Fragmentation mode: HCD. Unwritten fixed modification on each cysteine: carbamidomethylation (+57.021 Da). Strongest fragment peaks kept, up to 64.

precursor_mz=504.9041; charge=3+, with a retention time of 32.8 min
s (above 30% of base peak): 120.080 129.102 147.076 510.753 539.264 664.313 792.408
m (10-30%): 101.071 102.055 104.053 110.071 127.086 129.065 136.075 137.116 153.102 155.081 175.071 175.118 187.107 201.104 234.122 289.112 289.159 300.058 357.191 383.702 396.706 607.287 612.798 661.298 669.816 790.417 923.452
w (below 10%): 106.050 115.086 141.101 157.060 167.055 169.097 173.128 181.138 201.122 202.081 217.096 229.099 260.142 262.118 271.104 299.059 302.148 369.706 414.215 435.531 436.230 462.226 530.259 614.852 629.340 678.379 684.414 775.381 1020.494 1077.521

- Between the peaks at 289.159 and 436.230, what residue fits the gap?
  Gap: 147.071 | Match: phenylalanine (F) | Residue mass: 147.068

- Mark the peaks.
  175.118 y1 +R, 289.159 y3 +GG, 436.230 y4 +F, 607.287 y6 +GN, 664.313 y7 +G, 792.408 y8 +K, 396.706 y8++, 923.452 y9 +M, 462.226 y9++, 1020.494 y10 +P, 510.753 y10++, 1077.521 y11 +G, 539.264 y11++, 612.798 y12++ +F, 669.816 y13++ +N, 175.071 b2 +SS, 289.112 b3 +N, 775.381 y8-NH3, 157.060 b2-H2O, 271.104 b3-H2O, 147.076 a2, 127.086 internal GP-CO, 155.081 internal GP, 201.104 internal PM-CO, 202.081 internal SN, 229.099 internal PM, 234.122 internal NF-CO, 260.142 internal MK, 262.118 internal NF, 302.148 internal FGP, 357.191 internal PMK, 414.215 internal GPMK, 104.053 immonium M, 120.080 immonium F

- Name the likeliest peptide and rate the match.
  SSNFGPMKGGNFGGR (prob. 99%)